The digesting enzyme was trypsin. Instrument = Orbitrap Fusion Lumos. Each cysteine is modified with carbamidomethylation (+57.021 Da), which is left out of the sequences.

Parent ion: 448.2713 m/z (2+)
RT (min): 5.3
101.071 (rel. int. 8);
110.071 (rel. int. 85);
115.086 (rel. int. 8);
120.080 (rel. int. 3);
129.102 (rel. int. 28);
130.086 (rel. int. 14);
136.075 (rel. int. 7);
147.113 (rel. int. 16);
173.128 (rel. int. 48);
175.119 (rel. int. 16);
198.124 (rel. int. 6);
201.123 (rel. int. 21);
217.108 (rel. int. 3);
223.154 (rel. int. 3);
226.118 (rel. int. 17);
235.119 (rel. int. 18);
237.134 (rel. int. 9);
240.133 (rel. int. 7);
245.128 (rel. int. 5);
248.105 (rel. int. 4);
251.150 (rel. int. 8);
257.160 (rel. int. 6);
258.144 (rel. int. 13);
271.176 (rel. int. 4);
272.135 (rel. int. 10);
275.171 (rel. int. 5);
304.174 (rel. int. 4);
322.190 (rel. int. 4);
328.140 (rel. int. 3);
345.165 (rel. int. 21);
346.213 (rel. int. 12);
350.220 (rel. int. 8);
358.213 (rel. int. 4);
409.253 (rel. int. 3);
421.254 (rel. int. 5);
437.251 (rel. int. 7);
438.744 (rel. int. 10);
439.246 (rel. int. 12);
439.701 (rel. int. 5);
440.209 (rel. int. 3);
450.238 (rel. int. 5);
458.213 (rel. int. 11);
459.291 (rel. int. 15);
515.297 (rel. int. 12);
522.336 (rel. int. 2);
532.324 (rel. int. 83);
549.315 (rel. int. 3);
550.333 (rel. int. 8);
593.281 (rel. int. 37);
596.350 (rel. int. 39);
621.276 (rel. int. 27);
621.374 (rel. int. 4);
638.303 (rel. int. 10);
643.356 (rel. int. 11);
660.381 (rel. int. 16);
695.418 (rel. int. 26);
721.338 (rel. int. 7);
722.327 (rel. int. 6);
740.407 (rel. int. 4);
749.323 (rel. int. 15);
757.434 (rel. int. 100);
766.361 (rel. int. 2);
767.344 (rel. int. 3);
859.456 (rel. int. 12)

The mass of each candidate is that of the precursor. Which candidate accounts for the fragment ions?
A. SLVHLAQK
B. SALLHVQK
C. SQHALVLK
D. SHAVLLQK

A; SLVHLAQK.

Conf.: 0.99
Interpreted peaks: {"Q immonium": 101.07, "H immonium": 110.07, "y1-18": 129.10, "y1-17": 130.09, "y1": 147.11, "a2": 173.13, "b2": 201.12, "internal HL-28": 223.15, "internal VH": 237.13, "internal HL": 251.15, "y2-18": 257.16, "y2-17": 258.14, "y2": 275.17, "internal HLA": 322.19, "y3": 346.21, "internal LVH": 350.22, "a4": 409.25, "internal VHLA": 421.25, "b4": 437.25, "y4": 459.29, "a5": 522.34, "b5-18": 532.32, "b5": 550.33, "y5": 596.35, "b6": 621.37, "y6": 695.42}